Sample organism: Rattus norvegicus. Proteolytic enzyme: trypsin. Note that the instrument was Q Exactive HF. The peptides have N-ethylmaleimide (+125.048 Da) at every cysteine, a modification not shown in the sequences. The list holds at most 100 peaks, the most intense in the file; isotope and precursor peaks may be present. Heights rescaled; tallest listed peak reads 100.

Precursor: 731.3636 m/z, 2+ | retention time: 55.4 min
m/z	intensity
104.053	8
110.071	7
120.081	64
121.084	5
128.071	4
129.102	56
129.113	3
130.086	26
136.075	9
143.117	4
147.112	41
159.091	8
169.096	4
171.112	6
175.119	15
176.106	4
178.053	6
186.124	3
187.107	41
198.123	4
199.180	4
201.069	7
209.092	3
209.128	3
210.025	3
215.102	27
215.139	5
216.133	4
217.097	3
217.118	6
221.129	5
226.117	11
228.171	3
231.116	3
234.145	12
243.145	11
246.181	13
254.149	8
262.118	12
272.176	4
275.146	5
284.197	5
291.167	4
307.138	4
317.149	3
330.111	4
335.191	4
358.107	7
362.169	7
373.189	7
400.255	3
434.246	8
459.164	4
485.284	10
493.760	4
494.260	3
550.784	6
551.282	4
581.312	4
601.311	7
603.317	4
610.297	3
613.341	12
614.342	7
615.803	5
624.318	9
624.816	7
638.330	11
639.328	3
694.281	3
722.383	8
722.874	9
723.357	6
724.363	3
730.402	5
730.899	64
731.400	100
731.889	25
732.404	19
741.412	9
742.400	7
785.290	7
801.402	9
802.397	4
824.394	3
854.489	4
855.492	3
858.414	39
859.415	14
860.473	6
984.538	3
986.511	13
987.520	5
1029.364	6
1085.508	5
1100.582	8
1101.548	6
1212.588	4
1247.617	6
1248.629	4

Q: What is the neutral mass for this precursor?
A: The calculation (m/z − 1.00728) × 2 returns 1460.713 Da.

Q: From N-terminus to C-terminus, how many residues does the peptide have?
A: Its length is 13 residues.

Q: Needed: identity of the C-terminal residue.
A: Lysine, i.e. K.

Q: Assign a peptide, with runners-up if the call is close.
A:
- DVFNKGYGFGMVK, 0.99

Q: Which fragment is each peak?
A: 147.112 (y_1), 246.181 (y_2), 434.246 (y_4), 581.312 (y_5), 638.330 (y_6), 801.402 (y_7), 858.414 (y_8), 986.511 (y_9), 493.760 (y_9++), 550.784 (y_10++), 1247.617 (y_11), 624.318 (y_11++), 215.102 (b_2), 362.169 (b_3), 824.394 (b_7), 1085.508 (b_10), 129.102 (y_1-H2O), 130.086 (y_1-NH3), 228.171 (y_2-H2O), 615.803 (y_11-NH3++), 187.107 (a_2), 186.124 (internal-KG), 231.116 (internal-MV), 243.145 (internal-NK), 262.118 (internal-FN), 104.053 (M immonium), 120.081 (F immonium), 136.075 (Y immonium), 121.084 (F immonium 13C), 494.260 (y_9++ 13C), 551.282 (y_10++ 13C), 624.816 (y_11++ 13C), 639.328 (y_6 13C), 859.415 (y_8 13C), 987.520 (y_9 13C), 1248.629 (y_11 13C)

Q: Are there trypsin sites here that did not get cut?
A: The enzyme failed to cut after K5, giving a count of 1.

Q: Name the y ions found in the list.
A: y1, y2, y4, y5, y6, y7, y8, y9, y10 and y11.